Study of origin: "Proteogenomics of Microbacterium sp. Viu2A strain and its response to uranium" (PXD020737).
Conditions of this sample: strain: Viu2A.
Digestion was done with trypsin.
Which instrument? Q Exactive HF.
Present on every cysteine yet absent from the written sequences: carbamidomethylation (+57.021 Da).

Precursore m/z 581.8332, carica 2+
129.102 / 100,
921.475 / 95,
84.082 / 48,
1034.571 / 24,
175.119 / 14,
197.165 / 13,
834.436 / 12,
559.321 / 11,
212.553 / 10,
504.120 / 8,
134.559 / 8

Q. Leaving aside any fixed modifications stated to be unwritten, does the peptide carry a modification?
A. No, there is none to report.

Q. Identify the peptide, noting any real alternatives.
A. KISFQVGVER
Confidence: 99%
Could also be: none

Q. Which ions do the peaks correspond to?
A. 175.119 (y(1)), 559.321 (y(5)), 834.436 (y(7)), 921.475 (y(8)), 1034.571 (y(9)), 84.082 (imm K-17)

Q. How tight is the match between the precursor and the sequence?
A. The error is +1.1 ppm relative to the theoretical m/z of 581.8326.